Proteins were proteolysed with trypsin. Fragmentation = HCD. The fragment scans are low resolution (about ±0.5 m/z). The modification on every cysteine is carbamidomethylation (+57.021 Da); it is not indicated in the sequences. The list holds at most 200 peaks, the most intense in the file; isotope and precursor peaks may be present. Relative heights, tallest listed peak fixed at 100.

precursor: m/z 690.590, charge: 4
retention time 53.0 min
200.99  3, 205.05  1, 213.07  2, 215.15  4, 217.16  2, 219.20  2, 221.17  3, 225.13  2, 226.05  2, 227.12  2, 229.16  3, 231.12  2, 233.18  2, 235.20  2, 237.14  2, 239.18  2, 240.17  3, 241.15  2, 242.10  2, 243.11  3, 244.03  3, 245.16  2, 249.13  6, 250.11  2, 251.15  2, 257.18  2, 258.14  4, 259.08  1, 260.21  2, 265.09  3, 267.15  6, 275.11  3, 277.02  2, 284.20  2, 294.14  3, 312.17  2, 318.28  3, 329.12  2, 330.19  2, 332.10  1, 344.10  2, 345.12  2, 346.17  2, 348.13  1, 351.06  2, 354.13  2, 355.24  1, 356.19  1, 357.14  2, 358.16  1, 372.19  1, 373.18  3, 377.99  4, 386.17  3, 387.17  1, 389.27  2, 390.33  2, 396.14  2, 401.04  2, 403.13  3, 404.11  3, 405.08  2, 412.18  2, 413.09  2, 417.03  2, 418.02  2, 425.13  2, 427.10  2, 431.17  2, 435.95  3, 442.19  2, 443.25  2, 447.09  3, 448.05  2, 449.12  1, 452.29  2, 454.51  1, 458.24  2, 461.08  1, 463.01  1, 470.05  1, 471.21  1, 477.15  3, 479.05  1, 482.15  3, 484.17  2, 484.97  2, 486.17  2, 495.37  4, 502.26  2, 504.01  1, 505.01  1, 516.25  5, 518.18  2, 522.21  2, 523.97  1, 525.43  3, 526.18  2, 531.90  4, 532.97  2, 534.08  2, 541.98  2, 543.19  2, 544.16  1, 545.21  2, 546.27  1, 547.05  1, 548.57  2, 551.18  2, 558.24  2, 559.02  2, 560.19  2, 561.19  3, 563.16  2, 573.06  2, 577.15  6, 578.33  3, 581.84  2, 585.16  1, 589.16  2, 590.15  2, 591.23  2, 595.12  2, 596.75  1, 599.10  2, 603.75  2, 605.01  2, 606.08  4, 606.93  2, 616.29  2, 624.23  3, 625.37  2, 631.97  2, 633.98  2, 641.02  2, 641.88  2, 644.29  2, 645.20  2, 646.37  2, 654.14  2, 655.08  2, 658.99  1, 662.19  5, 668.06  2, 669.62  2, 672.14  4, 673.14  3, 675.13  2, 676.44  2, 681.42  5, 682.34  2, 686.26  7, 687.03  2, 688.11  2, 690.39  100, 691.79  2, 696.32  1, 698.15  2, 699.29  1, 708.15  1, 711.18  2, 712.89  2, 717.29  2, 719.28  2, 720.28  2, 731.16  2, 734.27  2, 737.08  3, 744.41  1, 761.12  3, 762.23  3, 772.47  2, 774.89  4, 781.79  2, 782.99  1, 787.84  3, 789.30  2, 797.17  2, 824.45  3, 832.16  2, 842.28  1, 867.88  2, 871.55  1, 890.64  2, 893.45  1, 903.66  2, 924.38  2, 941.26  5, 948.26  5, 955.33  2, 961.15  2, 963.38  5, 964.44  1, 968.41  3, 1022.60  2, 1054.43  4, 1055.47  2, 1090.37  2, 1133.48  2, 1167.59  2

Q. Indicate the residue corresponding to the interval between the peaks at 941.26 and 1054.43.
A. Between the peaks lies a gap of 113.17, matching leucine or isoleucine (L/I), for which the residue mass is 113.08.

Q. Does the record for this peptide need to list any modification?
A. Modifications to report: none.

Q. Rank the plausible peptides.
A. EHEVEIKDSMTVGHIINEFFEQK - 99%

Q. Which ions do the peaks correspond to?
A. b(2) at 267.15 | y(2) at 275.11 | b(3) at 396.14 | y(4) at 551.18 | b(5) at 624.23 | y(11)++ at 681.42 | p-H2O++++ at 686.26 | y(15)++ at 890.64 | y(7) at 941.26 | y(16)++ at 948.26 | y(8) at 1054.43 | y(8) isotope at 1055.47 | y(9) at 1167.59

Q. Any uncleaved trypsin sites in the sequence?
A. 1, C-terminal to K7.

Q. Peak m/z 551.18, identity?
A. The ion y(4) accounts for m/z 551.18: the last 4 residues (FEQK), charge 1+.

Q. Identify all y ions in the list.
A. y2, y4, y7, y8, y9, y11, y15 and y16.